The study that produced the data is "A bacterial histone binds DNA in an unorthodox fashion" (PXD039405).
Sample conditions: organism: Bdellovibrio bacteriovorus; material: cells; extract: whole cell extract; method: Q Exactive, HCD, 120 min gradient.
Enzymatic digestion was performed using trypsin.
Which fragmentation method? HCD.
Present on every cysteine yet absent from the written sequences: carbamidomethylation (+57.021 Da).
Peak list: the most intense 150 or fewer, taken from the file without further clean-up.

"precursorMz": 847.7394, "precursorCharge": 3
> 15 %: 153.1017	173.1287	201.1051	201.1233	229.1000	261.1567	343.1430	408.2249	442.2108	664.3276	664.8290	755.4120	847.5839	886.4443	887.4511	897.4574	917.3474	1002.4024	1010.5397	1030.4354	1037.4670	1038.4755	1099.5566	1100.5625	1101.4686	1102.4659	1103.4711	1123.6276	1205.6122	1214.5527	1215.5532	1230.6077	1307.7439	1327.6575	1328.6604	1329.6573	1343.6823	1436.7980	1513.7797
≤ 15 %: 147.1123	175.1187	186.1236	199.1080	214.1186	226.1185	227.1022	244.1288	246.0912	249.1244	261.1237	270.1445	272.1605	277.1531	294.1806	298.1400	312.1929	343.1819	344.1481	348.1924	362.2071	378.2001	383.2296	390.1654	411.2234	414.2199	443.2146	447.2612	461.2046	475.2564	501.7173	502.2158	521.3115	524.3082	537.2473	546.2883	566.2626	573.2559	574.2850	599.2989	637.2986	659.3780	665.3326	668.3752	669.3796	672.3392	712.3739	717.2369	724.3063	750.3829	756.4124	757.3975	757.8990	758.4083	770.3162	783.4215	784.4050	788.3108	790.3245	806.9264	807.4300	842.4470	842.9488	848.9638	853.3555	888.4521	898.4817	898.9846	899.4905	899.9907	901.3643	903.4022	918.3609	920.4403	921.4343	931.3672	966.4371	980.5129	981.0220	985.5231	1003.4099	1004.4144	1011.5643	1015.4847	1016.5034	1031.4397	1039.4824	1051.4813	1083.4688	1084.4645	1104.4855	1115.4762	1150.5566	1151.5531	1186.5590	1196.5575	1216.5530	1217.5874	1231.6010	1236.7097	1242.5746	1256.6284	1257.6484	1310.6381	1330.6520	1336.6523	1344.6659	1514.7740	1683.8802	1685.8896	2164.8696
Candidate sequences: {"VTMGM[Oxidation]HDELAIPMNVMSFLFNK": "60%", "VTM[Oxidation]GMHDELAIPMNVMSFLFNK": "40%"}
The fragments leave the site open.
From protein: Polyketide cyclase (Bd3652, Q6MHA0)
Protein positions: 134-155
What each peak is, taking the likeliest candidate: y1 147.11 | a2 173.13 | b2 201.12 | y2-NH3 244.13 | y2 261.16 | int PMN 343.14 | int PMN 13C 344.15 | int SFL 348.19 | y3 408.22 | int PMNV 442.21 | int PMNV 13C 443.21 | y4 521.31 | int PMNVM 573.26 | y11^2 664.33 | y11^2 13C 664.83 | y11^2 13C2 665.33 | y5 668.38 | y12-NH3^2 712.37 | b7-CH4SO 724.31 | y6 755.41 | y6 13C 756.41 | b7 788.31 | b8-CH4SO 853.36 | y7 886.44 | y7 13C 887.45 | y7 13C2 888.45 | b8 917.35 | b9-CH4SO 966.44 | y8 985.52 | b9 1030.44 | b9 13C 1031.44 | b10-CH4SO 1037.47 | b10-CH4SO 13C 1038.48 | b10-CH4SO 13C2 1039.48 | b10-H2O 1083.47 | b10-H2O 13C 1084.46 | y9 1099.56 | y9 13C 1100.56 | b10 1101.47 | b10 13C 1102.47 | b10 13C2 1103.47 | b11-CH4SO 1150.56 | b11-CH4SO 13C 1151.55 | a11 1186.56 | b11-H2O 1196.56 | b11 1214.55 | b11 13C 1215.55 | b11 13C2 1216.55 | y10 1230.61 | y10 13C 1231.60 | y11-NH3 1310.64 | y11 1327.66 | y11 13C 1328.66 | y11 13C2 1329.66 | y11 13C3 1330.65